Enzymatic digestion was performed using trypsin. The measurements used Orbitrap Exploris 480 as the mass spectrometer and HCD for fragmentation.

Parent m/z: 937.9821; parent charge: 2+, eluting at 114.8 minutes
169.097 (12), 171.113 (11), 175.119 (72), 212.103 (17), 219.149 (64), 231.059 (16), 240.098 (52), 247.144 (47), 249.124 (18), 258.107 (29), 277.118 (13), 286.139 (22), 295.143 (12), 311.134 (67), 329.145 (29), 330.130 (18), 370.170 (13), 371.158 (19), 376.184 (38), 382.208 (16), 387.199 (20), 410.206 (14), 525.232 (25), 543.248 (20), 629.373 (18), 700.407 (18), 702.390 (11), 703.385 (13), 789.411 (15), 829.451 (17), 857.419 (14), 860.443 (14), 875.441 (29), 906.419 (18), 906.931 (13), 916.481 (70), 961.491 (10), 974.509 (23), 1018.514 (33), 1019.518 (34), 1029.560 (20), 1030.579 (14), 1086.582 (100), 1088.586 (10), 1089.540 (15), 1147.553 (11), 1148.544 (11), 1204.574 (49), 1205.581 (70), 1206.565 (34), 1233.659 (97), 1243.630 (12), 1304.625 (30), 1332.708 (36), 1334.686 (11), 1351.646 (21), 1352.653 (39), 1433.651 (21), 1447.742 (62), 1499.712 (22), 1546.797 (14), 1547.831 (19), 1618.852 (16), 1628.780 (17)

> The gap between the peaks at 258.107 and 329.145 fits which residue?
The interval measures 71.038 and matches alanine (A), residue mass 71.037.

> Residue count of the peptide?
19 residues in total.

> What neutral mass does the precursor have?
1873.950 Da, where the mass equals 2 times (m/z − 1.00728).

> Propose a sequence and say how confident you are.
EQAVDVFGLSEAGAAAAIR [very strong, 99%]

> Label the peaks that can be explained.
171.11  internal-AV
175.12  y1
240.10  b2-H2O
258.11  b2
286.14  internal-AVD
311.13  b3-H2O
329.15  b3
410.21  b4-H2O
525.23  b5-H2O
543.25  b5
629.37  y7
700.41  y8
829.45  y9
916.48  y10
1029.56  y11
1086.58  y12
1233.66  y13
1332.71  y14
1447.74  y15
1499.71  b16-NH3
1546.80  y16
Likely interfering peptide: FVEFFGEGTASLTTPDR/2 at m/z 937.45, with b2 247.14, b3 376.18, y3 387.20, y7 789.41, y8 860.44, y9 961.49, y10 1018.51, y11 1147.55, y12 1204.57, y13 1351.65